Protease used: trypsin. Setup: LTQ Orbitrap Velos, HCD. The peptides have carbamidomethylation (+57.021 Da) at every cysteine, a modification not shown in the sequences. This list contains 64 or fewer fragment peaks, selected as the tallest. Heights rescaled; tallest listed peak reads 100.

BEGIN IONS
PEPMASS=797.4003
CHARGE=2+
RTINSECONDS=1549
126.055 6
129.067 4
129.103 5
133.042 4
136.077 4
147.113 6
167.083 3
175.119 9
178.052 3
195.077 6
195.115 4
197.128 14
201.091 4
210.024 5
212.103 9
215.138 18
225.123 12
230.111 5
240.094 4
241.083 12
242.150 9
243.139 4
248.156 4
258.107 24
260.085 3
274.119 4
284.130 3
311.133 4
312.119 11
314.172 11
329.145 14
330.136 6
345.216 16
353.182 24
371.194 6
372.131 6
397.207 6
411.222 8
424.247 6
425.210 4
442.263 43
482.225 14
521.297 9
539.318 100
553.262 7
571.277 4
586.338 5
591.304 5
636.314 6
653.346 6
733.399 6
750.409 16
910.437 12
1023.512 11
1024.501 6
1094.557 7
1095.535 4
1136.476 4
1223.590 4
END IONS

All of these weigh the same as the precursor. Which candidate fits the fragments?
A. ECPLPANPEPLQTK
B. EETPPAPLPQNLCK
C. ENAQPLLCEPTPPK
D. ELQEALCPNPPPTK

Option: D; peptide: ELQEALCPNPPPTK.

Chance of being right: 98%
Fragment assignments: 129.103 y1-H2O | 133.042 C(cam) immonium | 147.113 y1 | 212.103 internal PN | 215.138 a2 | 225.123 b2-H2O | 230.111 internal QE-CO | 240.094 internal QE-H2O | 242.150 internal LQ | 248.156 y2 | 258.107 internal QE | 274.119 internal LC | 311.133 internal QEA-H2O | 314.172 internal EAL | 329.145 internal QEA | 345.216 y3 | 353.182 b3-H2O | 371.194 b3 | 372.131 internal CPN | 424.247 y4-H2O | 442.263 y4 | 482.225 b4-H2O | 521.297 y5-H2O | 539.318 y5 | 553.262 b5-H2O | 571.277 b5 | 653.346 y6 | 733.399 y7-NH3 | 750.409 y7 | 910.437 y8 | 1023.512 y9 | 1094.557 y10 | 1223.590 y11